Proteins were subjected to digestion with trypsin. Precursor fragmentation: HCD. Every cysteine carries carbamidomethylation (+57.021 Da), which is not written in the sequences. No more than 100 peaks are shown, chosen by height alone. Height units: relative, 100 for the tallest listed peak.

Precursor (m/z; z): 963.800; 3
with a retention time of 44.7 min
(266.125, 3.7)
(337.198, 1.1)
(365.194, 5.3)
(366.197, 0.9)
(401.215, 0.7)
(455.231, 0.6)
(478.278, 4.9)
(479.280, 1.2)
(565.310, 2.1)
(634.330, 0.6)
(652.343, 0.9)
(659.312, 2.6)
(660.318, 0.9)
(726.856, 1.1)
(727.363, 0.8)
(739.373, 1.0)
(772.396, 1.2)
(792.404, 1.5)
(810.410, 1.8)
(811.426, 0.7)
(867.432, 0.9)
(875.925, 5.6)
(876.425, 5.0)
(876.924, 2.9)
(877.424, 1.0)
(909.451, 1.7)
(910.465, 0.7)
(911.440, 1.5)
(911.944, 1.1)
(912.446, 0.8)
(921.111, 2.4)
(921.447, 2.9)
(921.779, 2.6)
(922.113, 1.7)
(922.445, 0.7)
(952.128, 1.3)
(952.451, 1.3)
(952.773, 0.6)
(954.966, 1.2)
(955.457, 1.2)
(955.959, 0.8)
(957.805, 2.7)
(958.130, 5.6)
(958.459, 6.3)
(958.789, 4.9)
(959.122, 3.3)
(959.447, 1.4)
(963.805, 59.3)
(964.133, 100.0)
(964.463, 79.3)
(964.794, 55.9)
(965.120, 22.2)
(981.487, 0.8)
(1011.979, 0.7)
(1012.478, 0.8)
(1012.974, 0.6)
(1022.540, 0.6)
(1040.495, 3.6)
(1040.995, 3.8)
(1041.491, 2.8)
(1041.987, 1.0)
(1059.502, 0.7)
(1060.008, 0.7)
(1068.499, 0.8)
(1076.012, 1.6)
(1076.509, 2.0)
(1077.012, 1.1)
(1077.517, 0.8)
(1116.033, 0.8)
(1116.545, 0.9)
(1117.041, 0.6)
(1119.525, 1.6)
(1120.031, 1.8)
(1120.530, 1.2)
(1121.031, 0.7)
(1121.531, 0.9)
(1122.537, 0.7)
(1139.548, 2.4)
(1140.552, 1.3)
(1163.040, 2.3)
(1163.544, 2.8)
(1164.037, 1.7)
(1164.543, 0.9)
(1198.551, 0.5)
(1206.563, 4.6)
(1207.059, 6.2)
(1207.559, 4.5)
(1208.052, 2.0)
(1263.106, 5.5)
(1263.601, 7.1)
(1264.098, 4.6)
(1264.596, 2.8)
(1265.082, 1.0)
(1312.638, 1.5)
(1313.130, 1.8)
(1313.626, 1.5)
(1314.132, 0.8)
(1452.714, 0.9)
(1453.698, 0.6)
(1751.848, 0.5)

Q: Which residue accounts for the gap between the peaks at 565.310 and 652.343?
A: Subtraction gives 87.033, which matches the residue mass of serine (S) (87.032).

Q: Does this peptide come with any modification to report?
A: Modifications to report: none.

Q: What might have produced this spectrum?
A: AGHVLSSSAGNSAPNSPMAMLHIGSNPER
Reliability: 0.99
Not ruled out: nothing close

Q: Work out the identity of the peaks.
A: y3 +PER (401.215), y6 +GSN (659.312), y7 +I (772.396), y8 +H (909.451), y8^2 (455.231), y9 +L (1022.540), y13 (1452.714), y13^2 (726.856), y16^2 +PNS (875.925), y17^2 +A (911.440), y18^2 +S (954.966), y19^2 +N (1011.979), y20^2 +G (1040.495), y21^2 +A (1076.012), y22^2 +S (1119.525), y23^2 +S (1163.040), y24^2 +S (1206.563), y25^2 +L (1263.106), y26^2 +V (1312.638), y27^3 +H (921.111), b3 +AGH (266.125), b4 +V (365.194), b5 +L (478.278), b6 +S (565.310), b7 +S (652.343), b8 +S (739.373), b9 +A (810.410), b10 +G (867.432), b11 +N (981.487), b12 +S (1068.499), b13 +A (1139.548), b22^2 (1059.502), b23^2 +I (1116.033), b7-H2O (634.330), b9-H2O (792.404), a4 (337.198), precursor-H2O^3 (957.805), precursor-NH3^3 (958.130), b4 iso1 (366.197), b5 iso1 (479.280), y6 iso1 (660.318), y13^2 iso1 (727.363), y16^2 iso1 (876.425), y16^2 iso2 (876.924), y16^2 iso3 (877.424), y17^2 iso1 (911.944), y17^2 iso2 (912.446), y27^3 iso1 (921.447), y27^3 iso2 (921.779), y27^3 iso3 (922.113), precursor-NH3^3 iso1 (958.459), precursor-NH3^3 iso2 (958.789), precursor-NH3^3 iso3 (959.122), y19^2 iso1 (1012.478), y19^2 iso2 (1012.974), y20^2 iso1 (1040.995), y20^2 iso2 (1041.491), y20^2 iso3 (1041.987), b22^2 iso1 (1060.008), y21^2 iso1 (1076.509), y21^2 iso2 (1077.012), y21^2 iso3 (1077.517), b23^2 iso1 (1116.545), b23^2 iso2 (1117.041), y22^2 iso1 (1120.031), y22^2 iso2 (1120.530), y22^2 iso3 (1121.031), b13 iso1 (1140.552), y23^2 iso1 (1163.544), y23^2 iso2 (1164.037), y23^2 iso3 (1164.543), y24^2 iso1 (1207.059), y24^2 iso2 (1207.559), y24^2 iso3 (1208.052), y25^2 iso1 (1263.601), y25^2 iso2 (1264.098), y25^2 iso3 (1264.596), y26^2 iso1 (1313.130), y26^2 iso2 (1313.626), y26^2 iso3 (1314.132)